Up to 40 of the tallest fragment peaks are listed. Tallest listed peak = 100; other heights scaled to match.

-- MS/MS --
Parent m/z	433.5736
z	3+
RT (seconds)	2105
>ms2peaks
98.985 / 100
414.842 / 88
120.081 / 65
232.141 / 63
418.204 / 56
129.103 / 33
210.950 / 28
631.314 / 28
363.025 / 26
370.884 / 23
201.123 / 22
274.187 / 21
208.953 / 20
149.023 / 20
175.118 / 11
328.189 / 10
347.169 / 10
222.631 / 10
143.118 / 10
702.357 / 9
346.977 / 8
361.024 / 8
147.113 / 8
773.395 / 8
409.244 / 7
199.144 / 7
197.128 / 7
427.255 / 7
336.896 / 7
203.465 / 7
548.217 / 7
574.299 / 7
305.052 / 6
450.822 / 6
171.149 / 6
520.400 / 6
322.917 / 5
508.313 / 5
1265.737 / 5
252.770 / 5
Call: EVVVVAAGGVADGR (prob. 99%)
Elemental formula: C55H95N17O19
Precursor mass error: -0.0 ppm
Matched intensity: 31%
Bonds covered: 10 of 13
Protein: Nitronate monooxygenase domain-containing protein (SMACR_06122, A0A8S8ZWE9)
Residues: 225-238
Organism: Sordaria macrospora
Precursor neutral mass: 1297.699 Da
Marked peaks:
175.12: y1
232.14: y2
347.17: y3
418.20: y4
574.30: y6
631.31: y7
702.36: y8
773.40: y9
328.19: b3
427.26: b4
409.24: b4-H2O
508.31: b5-H2O
201.12: a2

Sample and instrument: The sample comes from Sordaria macrospora. Mycelium (liquid SWG, 4 days) or ascospores (solid SWG, 9-12 days) ground in liquid nitrogen, lysed; 12% SDS-PAGE lanes cut into 6 slices, in-gel digestion, C18 STAGE tips; nanoLC C18 on Q Exactive HF, data-dependent top-10 HCD. The peptides come from proteins digested with trypsin. Acquisition details: instrument Q Exactive HF, fragmentation HCD.